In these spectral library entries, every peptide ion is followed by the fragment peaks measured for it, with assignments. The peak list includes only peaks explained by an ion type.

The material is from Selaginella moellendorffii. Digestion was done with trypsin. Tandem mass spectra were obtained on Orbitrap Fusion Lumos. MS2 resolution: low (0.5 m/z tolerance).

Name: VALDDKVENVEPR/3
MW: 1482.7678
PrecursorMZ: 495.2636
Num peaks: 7
171.10 2 b2
401.39 2 y3
483.29 4 y4-NH3
543.36 4 y9++
601.09 16 y10++
657.65 100 y11++
693.25 20 y12++
Conf.: firm, 99%